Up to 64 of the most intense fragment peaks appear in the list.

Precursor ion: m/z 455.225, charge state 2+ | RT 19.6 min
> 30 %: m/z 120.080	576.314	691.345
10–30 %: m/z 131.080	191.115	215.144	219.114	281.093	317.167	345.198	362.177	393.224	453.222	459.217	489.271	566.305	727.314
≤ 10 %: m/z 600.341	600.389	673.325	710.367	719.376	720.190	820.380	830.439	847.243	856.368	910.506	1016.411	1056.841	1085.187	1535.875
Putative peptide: AFDSGSGLR
ID confidence: highly likely
Modified residues: none; Formula: C38H60N12O14; Monoisotopic mass: 908.4352 Da; Matched intensity: 46%; Bonds covered: 3 of 8; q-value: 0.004; Measured neutral mass: 908.435 Da
Fragment assignments:
489.271	y5
576.314	y6
691.345	y7
219.114	b2
673.325	y7-H2O
820.380	y8-H2O
191.115	a2
120.080	imm. F

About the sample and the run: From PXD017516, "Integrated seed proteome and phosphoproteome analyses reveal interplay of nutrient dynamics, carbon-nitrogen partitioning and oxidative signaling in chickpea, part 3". The sample derives from Cicer arietinum. The proteins had been digested by trypsin. The measurements were made on TripleTOF 6600.